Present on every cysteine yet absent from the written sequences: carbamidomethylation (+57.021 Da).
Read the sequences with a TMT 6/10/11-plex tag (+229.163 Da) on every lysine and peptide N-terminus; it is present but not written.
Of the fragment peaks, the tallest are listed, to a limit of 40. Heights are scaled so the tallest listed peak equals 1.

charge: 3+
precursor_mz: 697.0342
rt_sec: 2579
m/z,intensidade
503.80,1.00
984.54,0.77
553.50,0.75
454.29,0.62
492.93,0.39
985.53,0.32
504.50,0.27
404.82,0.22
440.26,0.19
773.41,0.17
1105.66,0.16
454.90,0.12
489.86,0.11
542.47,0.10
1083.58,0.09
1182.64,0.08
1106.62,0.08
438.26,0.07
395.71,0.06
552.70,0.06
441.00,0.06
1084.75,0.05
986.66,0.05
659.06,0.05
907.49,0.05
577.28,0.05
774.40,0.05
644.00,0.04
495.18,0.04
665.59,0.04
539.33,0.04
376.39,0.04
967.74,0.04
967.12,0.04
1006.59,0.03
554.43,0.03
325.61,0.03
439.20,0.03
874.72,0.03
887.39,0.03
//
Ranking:
1. AHPDTGVVVPNPVTEGDR 0.99
Matched intensity: 81%
Backbone bonds with an ion: 10 of 17
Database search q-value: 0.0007
Protein match: 20 kDa chaperonin, chloroplastic (PECAL_2P28860, A0A8J2WID0)
Species: Pelagomonas calceolata
Neutral mass: 2088.081 Da
Residues the ladder does not order: A1-H2, P3-D4, P12-V13, T14-R18
Explained peaks: 325.61 is b4++, 376.39 is b5++, 404.82 is b6++, 438.26 is b2, 454.29 is b7++, 492.93 is y9++, 503.80 is b8++, 542.47 is y10++, 553.50 is b9++, 577.28 is y5, 659.06 is b11++, 773.41 is y7, 774.40 is y7 iso1, 887.39 is y8, 907.49 is b7, 984.54 is y9, 985.53 is y9 iso1, 1006.59 is b8, 1083.58 is y10, 1084.75 is y10 iso1, 1105.66 is b9, 1106.62 is b9 iso1, 1182.64 is y11

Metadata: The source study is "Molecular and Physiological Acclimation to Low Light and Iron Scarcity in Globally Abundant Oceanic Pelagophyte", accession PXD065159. The origin of the sample is Pelagomonas calceolata. Sample conditions: strain: CCMP1756; material: cells; medium: Aquil synthetic seawater; mixed conditions: iron replete, deplete and resupply at high and low light, day and night, plus pooled reference; fraction: 3. The protease used was trypsin. Setup: LTQ Orbitrap Velos, CID. Expect fragment mass errors of up to 0.5 m/z.